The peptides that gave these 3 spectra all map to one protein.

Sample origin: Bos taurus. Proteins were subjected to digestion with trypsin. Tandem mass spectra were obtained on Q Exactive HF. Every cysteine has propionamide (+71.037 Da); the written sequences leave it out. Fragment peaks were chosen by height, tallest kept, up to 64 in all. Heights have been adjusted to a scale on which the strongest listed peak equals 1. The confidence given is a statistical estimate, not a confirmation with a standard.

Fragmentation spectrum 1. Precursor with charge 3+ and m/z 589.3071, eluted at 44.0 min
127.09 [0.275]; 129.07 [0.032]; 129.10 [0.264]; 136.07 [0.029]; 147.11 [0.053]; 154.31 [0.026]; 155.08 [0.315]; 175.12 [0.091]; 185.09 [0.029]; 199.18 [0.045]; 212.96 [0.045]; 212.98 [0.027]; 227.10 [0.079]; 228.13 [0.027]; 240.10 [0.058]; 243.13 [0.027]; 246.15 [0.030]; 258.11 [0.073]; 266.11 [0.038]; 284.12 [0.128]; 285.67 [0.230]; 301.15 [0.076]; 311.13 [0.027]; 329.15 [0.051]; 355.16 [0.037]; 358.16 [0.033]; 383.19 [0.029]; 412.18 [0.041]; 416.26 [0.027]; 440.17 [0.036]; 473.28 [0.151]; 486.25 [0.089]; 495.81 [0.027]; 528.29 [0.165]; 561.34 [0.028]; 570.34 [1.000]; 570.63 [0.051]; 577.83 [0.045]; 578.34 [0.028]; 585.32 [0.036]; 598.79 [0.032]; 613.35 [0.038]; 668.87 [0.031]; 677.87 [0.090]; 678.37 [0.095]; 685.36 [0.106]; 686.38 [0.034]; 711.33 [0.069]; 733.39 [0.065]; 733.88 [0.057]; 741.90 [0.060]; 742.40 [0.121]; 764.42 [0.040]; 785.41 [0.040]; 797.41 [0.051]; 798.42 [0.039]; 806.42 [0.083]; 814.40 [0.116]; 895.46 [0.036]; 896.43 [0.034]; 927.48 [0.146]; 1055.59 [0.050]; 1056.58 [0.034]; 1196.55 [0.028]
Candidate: GPEQEAVKLEDPGGLAR
How sure: 0.99
Fragment ions:
a2	127.09
b2	155.08
y1	175.12
internal PE	227.10
internal GGL	228.13
internal EQ-H2O	240.10
internal LE	243.13
y2	246.15
internal EQ	258.11
b3-H2O	266.11
b3	284.12
y6²⁺	285.67
internal QEA-H2O	311.13
internal QEA	329.15
internal PEQ	355.16
internal LED	358.16
b4	412.18
y4	416.26
y5	473.28
internal KLED	486.25
y10²⁺	528.29
y6	570.34
y11²⁺	577.83
b11²⁺	598.79
y12²⁺	613.35
y13-H2O²⁺	668.87
y13²⁺	677.87
y13²⁺ M+1	678.37
y7	685.36
b7	711.33
y14-NH3²⁺	733.39
y14²⁺	741.90
y15-H2O²⁺	797.41
y15²⁺	806.42
y8	814.40
y9	927.48
y10	1055.59

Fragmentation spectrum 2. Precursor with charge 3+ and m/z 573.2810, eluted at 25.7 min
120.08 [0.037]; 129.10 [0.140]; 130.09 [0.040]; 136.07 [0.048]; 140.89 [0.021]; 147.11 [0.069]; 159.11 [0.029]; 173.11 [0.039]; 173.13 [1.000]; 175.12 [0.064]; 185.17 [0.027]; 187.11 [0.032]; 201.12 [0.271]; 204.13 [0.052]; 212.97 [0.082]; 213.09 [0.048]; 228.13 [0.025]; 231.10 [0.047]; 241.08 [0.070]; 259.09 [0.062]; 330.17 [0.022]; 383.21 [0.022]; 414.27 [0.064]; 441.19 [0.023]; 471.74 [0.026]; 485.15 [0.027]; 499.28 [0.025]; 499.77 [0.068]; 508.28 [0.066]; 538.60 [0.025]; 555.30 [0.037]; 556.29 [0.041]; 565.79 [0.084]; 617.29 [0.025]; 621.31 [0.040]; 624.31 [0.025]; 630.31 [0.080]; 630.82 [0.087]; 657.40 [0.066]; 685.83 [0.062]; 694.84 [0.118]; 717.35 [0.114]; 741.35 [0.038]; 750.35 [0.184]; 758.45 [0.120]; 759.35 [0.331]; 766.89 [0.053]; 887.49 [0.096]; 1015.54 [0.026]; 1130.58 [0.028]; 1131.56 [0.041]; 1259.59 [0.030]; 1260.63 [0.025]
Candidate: SLEEEDQETSRPLGK
How sure: 0.99
Fragment ions:
y1-H2O	129.10
y1-NH3	130.09
y1	147.11
y3²⁺	159.11
a2	173.13
y2-NH3	187.11
b2	201.12
y2	204.13
internal ET-H2O	213.09
internal ET	231.10
internal EE-H2O	241.08
internal EE	259.09
b3	330.17
y4	414.27
y9-H2O²⁺	499.28
y9-NH3²⁺	499.77
y9²⁺	508.28
y10²⁺	565.79
y11-H2O²⁺	621.31
y11²⁺	630.31
y11²⁺ M+1	630.82
y6	657.40
y12-H2O²⁺	685.83
y12²⁺	694.84
y13-H2O²⁺	750.35
y7	758.45
y13²⁺	759.35
y8	887.49
y10	1130.58

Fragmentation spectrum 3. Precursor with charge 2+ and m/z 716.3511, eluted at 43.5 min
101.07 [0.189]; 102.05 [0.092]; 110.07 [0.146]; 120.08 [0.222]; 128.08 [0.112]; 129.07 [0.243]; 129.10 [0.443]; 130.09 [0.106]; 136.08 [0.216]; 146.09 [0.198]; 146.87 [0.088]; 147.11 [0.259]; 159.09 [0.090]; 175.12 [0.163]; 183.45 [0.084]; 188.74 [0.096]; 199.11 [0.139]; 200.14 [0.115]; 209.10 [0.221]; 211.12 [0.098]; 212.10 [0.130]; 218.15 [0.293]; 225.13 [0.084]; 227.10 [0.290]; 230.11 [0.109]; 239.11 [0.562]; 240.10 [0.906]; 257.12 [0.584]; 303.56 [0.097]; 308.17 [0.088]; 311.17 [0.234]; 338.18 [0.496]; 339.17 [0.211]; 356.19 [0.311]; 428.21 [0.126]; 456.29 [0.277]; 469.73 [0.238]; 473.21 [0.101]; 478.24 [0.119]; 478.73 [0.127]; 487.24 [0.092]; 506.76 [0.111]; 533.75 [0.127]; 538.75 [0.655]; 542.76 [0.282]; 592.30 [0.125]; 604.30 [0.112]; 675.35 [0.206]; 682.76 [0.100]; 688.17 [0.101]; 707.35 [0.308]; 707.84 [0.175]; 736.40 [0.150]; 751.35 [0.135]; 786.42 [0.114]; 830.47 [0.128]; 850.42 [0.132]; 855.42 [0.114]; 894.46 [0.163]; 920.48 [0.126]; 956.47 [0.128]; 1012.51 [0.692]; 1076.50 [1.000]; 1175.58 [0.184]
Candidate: QQVPEVM(+15.99)WAEAK
How sure: 0.99
Fragment ions:
a1	101.07
E immonium	102.05
y1-H2O	129.10
y1-NH3	130.09
y1	147.11
W immonium	159.09
internal PE-CO	199.11
y2-H2O	200.14
y2	218.15
internal PE	227.10
b2-H2O	239.11
b2-NH3	240.10
b2	257.12
b3-H2O	338.18
b3-NH3	339.17
b3	356.19
internal PEVM(+15.99)	473.21
y9-CH4SO²⁺	506.76
y9²⁺	538.75
y5	604.30
prec-H2O²⁺	707.35
prec-NH3²⁺	707.84
y6	751.35
y7-CH4SO	786.42
y7	850.42
y9-CH4SO	1012.51
y9	1076.50
y10	1175.58

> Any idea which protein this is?
Nestin (NES, A0AAA9SDR8).